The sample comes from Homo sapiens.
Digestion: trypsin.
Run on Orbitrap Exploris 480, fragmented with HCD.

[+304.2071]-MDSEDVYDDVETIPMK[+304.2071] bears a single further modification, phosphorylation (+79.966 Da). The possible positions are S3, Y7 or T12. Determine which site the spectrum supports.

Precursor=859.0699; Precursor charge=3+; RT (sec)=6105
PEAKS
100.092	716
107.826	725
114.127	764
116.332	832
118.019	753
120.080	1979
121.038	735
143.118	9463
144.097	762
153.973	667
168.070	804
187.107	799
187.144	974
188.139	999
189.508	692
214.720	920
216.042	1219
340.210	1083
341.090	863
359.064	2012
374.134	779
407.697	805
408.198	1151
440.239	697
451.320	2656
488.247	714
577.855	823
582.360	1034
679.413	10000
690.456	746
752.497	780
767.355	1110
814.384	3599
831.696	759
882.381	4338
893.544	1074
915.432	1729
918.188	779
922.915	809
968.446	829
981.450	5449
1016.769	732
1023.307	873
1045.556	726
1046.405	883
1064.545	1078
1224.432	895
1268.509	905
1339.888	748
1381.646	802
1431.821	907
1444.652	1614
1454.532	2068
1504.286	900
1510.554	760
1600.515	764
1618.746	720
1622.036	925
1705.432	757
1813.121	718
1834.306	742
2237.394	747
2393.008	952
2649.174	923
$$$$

The site is Y7, that is, [+304.2071]-MDSEDVY[+79.9663]DDVETIPMK[+304.2071]. Fits Y7, not S3: b(4)+ at 767.355, b(5)+ at 882.381 and b(6)+ at 981.450. It is Y7, and not T12, that fits y(5)+ at 893.544 and b(9)+ at 1454.532.

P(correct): 99%
What each peak is:
  216.042 Y(ph) immonium
  340.210 y(3)++
  451.320 y(1)+
  582.360 y(2)+
  679.413 y(3)+
  767.355 b(4)+
  882.381 b(5)+
  893.544 y(5)+
  981.450 b(6)+
  1454.532 b(9)+